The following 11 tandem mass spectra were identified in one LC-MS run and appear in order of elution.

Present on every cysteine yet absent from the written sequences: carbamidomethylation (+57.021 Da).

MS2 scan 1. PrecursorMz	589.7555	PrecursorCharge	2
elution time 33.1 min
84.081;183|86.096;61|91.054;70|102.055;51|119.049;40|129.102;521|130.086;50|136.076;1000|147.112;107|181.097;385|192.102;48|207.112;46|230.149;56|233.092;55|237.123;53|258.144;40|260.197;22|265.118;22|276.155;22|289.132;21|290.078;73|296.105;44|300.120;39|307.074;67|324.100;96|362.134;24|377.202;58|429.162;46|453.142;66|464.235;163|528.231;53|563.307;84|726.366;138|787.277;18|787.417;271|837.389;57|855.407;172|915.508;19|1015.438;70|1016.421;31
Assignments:
imm(K-NH3)	84.081
imm(E)	102.055
y1-H2O+	129.102
y1-NH3+	130.086
imm(Y)	136.076
y1+	147.112
y2-H2O+	258.144
y2+	276.155
int CE	290.078
a2+	296.105
b2+	324.100
y3+	377.202
b3+	453.142
y4+	464.235
y5+	563.307
y6+	726.366
y7+	855.407
y8+	1015.438
Top hit: YCEYVSTEK
Posterior probability: 99%
Alternatives: n/a
Precursor mass error: +0.3 ppm
Backbone bonds with an ion: 8 of 8

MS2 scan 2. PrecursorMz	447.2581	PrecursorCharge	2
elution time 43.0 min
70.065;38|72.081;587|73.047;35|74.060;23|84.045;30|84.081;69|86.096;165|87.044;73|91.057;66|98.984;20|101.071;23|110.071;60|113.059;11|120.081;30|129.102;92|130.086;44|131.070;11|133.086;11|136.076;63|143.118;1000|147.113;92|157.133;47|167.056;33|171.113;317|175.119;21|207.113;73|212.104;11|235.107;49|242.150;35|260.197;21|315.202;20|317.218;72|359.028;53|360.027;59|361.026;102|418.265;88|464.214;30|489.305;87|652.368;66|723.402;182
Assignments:
imm(V)	72.081
imm(T)	74.060
imm(K-NH3)	84.081
imm(L/I)	86.096
y1-H2O+	129.102
y1-NH3+	130.086
imm(Y)	136.076
a2+	143.118
y1+	147.113
b2+	171.113
int AY-CO	207.113
int AY	235.107
b3+	242.150
y2+	260.197
y3+	317.218
y4+	418.265
y5+	489.305
y6+	652.368
y7+	723.402
Top hit: AVAYATGIK
Posterior probability: 99%
Alternatives: n/a
Precursor mass error: -0.2 ppm
Backbone bonds with an ion: 7 of 8

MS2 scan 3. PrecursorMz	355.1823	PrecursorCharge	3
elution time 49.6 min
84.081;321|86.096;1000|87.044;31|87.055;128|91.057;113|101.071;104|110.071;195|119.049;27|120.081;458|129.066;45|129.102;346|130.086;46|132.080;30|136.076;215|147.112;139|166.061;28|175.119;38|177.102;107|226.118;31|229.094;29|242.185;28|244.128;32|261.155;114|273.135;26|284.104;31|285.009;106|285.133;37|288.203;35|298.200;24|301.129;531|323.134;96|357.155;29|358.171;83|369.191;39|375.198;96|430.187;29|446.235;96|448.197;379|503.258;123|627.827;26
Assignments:
imm(K-NH3)	84.081
imm(L/I)	86.096
imm(N)	87.055
int GA-CO	101.071
imm(H)	110.071
imm(F)	120.081
int GA	129.066
y1-H2O+	129.102
y1-NH3+	130.086
imm(Y)	136.076
y1+	147.112
int NN	229.094
y2-NH3+	244.128
y2+	261.155
a2+	273.135
int HF	285.133
b2+	301.129
y3-NH3+	358.171
y3+	375.198
b3-H2O+	430.187
y4+	446.235
b3+	448.197
y5+	503.258
Top hit: YHFLGANNK
Posterior probability: 99%
Alternatives: n/a
Precursor mass error: +0.4 ppm
Backbone bonds with an ion: 7 of 8

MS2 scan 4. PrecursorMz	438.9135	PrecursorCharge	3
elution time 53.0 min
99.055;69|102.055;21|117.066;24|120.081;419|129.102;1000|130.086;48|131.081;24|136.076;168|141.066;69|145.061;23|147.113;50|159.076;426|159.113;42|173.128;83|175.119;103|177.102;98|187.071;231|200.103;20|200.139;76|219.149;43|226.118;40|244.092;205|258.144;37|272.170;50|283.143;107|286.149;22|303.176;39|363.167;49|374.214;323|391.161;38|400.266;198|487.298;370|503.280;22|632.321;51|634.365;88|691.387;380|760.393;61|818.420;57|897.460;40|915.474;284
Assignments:
imm(E)	102.055
y1-H2O+	129.102
y1-NH3+	130.086
y1+	147.113
a2+	173.128
y2-H2O+	258.144
y4+	503.280
y5+	632.321
y7+	818.420
y8-H2O+	897.460
y8+	915.474
Top hit: LSAKPSVENLEK
Posterior probability: 90%
Alternatives: n/a
Precursor mass error: -0.3 ppm
Backbone bonds with an ion: 5 of 11
Protein: Trigger factor (tig, A0A438ZMC2)
Organism: Helicobacter pylori

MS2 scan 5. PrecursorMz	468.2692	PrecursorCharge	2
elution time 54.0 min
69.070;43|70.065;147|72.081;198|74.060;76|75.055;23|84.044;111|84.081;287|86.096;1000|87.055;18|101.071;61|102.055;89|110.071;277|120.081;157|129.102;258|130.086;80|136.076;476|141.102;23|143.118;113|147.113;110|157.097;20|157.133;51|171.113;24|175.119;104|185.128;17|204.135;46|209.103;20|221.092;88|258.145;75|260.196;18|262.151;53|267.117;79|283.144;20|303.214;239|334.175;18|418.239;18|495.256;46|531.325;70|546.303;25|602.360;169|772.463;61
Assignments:
imm(K-NH3)	84.081
imm(L/I)	86.096
imm(Y)	136.076
int GI-CO	143.118
int IA-CO	157.133
int GI	171.113
y1+	175.119
int IA	185.128
b2+	221.092
y2+	303.214
b3+	334.175
y3+	418.239
y4+	531.325
y5+	602.360
y7+	772.463
Top hit: YGIALDKR
Posterior probability: 99%
Alternatives: n/a
Precursor mass error: +0.2 ppm
Backbone bonds with an ion: 7 of 7

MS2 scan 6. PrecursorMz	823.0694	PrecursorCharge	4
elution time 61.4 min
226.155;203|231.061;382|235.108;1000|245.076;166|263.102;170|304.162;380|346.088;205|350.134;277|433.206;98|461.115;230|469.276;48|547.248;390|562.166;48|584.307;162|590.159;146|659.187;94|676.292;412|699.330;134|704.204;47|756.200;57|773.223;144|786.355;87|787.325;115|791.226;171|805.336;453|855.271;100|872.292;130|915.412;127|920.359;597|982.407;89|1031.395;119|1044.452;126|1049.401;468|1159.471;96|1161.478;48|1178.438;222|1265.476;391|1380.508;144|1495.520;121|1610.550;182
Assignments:
int PK	226.155
int DD	231.061
b2+	235.108
int DE	245.076
int FD	263.102
y2+	304.162
int DDD	346.088
b3+	350.134
y3+	433.206
int DDDD	461.115
int DPKK	469.276
y4+	547.248
int PKKDD	584.307
y5+	676.292
int PKKDDD	699.330
y6-H2O+	787.325
y6+	805.336
y7+	920.359
y16++	982.407
y8-H2O+	1031.395
y8+	1049.401
y9+	1178.438
y10+	1265.476
y11+	1380.508
y12+	1495.520
y13+	1610.550
Top hit: SFDDDDENSVSDPKKDDDSEEDEENEER
Posterior probability: 99%
Alternatives: n/a
Precursor mass error: +0.8 ppm
Backbone bonds with an ion: 15 of 27
Protein: RNA polymerase sigma factor RpoD (rpoD, Q9ZMY3)
Organism: Helicobacter pylori

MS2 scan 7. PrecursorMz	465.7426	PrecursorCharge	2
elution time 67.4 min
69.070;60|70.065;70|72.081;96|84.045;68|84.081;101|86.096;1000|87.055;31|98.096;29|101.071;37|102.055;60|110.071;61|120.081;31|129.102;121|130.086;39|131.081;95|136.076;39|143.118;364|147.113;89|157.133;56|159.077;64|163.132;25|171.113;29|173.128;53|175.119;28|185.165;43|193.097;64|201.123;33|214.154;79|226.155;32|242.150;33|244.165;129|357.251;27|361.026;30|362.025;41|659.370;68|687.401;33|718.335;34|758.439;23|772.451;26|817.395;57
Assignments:
imm(P)	70.065
imm(E-H2O)	84.045
imm(K-NH3)	84.081
imm(L/I)	86.096
imm(E)	102.055
y1-H2O+	129.102
y1-NH3+	130.086
y1+	147.113
a2+	173.128
b2+	201.123
y2-H2O+	226.155
y2+	244.165
y3+	357.251
y7+	817.395
Top hit: ISEEDLPK
Posterior probability: 99%
Alternatives: n/a
Precursor mass error: +0.1 ppm
Backbone bonds with an ion: 5 of 7
Protein: Threonine--tRNA ligase (thrS, P56071)
Organism: Helicobacter pylori

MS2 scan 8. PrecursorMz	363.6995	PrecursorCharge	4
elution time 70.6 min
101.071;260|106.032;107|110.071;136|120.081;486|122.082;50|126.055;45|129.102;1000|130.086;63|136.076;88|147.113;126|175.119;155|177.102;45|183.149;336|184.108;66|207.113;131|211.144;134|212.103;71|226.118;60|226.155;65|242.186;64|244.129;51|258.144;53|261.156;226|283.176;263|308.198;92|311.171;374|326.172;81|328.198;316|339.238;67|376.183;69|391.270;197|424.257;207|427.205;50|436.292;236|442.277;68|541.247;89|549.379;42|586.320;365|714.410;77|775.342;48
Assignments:
imm(Q)	101.071
imm(H)	110.071
imm(F)	120.081
y1+	175.119
b2+	226.155
int PPL	308.198
y3+	427.205
b4+	436.292
y4+	541.247
b5+	549.379
y6+	775.342
Top hit: KPPLIQSFNDHR
Posterior probability: 99%
Alternatives: n/a
Precursor mass error: +0.5 ppm
Backbone bonds with an ion: 7 of 11

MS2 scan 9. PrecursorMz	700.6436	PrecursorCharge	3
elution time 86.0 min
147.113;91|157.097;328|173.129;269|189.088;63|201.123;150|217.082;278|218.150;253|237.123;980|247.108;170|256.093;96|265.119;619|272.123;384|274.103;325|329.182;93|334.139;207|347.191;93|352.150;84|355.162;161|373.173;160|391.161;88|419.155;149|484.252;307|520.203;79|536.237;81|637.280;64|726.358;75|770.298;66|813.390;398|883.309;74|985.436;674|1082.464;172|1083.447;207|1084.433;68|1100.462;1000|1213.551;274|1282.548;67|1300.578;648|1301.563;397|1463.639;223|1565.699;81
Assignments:
y1+	147.113
b2+	157.097
int DT-CO	189.088
y2-NH3+	201.123
int DT	217.082
y2+	218.150
int TY-CO	237.123
int TY-H2O	247.108
int GDT-H2O	256.093
int TY	265.119
b3+	272.123
int GDT	274.103
y3-H2O+	329.182
int TYS-H2O	334.139
y3+	347.191
int TYS	352.150
b4-H2O+	355.162
b4+	373.173
y4+	484.252
b5+	536.237
b6+	637.280
y6+	726.358
y7+	813.390
y9+	985.436
y10-H2O+	1082.464
y10-NH3+	1083.447
y10+	1100.462
y11+	1213.551
y12+	1300.578
y13+	1463.639
Top hit: VGDTYTYSIDGDSNQHEAK
Posterior probability: 99%
Alternatives: n/a
Precursor mass error: +0.5 ppm
Backbone bonds with an ion: 15 of 18

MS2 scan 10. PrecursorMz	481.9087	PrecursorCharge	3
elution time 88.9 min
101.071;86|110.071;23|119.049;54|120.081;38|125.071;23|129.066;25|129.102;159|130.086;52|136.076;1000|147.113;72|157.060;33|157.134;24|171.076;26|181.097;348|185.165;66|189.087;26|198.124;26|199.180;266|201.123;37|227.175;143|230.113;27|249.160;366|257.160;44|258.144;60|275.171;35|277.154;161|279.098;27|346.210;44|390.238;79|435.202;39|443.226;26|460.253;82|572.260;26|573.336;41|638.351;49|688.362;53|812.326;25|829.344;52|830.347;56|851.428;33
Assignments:
imm(Q)	101.071
y1-H2O+	129.102
y1-NH3+	130.086
imm(Y)	136.076
y1+	147.113
int ST-H2O	171.076
int ST	189.087
int TQ	230.113
a2+	249.160
y2-H2O+	257.160
y2-NH3+	258.144
y2+	275.171
b2+	277.154
int YD	279.098
y3+	346.210
y4-NH3+	443.226
y4+	460.253
y5+	573.336
y6+	688.362
y7+	851.428
Top hit: IYSTQYDINAQK
Posterior probability: 99%
Alternatives: n/a
Precursor mass error: +0.1 ppm
Backbone bonds with an ion: 8 of 11

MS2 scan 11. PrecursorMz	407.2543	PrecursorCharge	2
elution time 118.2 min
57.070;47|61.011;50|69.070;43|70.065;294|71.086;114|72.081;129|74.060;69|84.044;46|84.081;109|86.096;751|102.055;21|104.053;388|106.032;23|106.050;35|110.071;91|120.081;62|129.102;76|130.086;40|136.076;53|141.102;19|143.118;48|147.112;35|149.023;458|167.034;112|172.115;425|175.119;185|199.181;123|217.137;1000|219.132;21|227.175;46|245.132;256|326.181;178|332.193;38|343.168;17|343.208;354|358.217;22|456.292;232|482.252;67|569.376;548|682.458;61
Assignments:
imm(P)	70.065
imm(L/I)	86.096
imm(M)	104.053
y1+	175.119
int II-CO	199.181
a2+	217.137
int II	227.175
b2+	245.132
y3-NH3+	326.181
y3+	343.208
b3+	358.217
y4+	456.292
y5+	569.376
y6+	682.458
Top hit: MIIIPAR
Posterior probability: 99%
Alternatives: n/a
Precursor mass error: -0.2 ppm
Backbone bonds with an ion: 5 of 6
Protein: 3-deoxy-manno-octulosonate cytidylyltransferase (kdsB, O25016)
Organism: Helicobacter pylori

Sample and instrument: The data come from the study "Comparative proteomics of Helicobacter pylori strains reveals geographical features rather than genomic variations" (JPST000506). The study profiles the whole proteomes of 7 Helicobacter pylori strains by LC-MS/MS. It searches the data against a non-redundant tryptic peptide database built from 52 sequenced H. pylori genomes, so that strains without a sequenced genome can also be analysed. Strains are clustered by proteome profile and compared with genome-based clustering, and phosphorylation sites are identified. Recorded for this sample: organism: Helicobacter pylori. The sample was digested using trypsin.